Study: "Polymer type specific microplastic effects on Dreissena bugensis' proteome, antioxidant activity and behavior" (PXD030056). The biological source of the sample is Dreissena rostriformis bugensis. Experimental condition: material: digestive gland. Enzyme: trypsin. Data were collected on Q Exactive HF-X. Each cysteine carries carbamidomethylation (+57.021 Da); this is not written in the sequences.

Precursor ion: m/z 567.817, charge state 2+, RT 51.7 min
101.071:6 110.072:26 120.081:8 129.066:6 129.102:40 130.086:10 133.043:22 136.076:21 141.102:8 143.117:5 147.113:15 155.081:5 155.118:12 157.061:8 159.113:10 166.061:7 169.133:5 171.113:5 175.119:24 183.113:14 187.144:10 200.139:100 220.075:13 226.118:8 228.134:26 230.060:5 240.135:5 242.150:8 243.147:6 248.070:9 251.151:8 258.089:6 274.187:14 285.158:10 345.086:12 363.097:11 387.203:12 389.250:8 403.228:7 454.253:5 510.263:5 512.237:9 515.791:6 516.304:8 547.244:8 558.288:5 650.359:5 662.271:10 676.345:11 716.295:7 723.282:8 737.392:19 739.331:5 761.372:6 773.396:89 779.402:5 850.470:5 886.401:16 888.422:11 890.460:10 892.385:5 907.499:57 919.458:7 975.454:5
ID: NIGLSNFNKK, confident
Formula: C50H83N15O15; Matched intensity: 36%; Bonds covered: 6 of 9; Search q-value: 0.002; Observed mass: 1133.619 Da; Order not fixed by the main ion series: N1-I2, N6-F7, N8-K9
Peaks accounted for: 120.081 -> immonium F | 129.102 -> y_1-H2O | 130.086 -> y_1-NH3 | 147.113 -> y_1 | 200.139 -> a_2 | 228.134 -> b_2 | 285.158 -> b_3 | 389.250 -> y_3 | 454.253 -> y_8^2 | 650.359 -> y_5 | 737.392 -> y_6 | 850.470 -> y_7 | 907.499 -> y_8
Further peaks fit a co-eluting peptide: CSDPCIEVR (2+, m/z 568.25): 175.119 -> y_1 | 248.070 -> b_2 | 274.187 -> y_2 | 363.097 -> b_3 | 403.228 -> y_3 | 676.345 -> y_5 | 773.396 -> y_6 | 888.422 -> y_7 | 975.454 -> y_8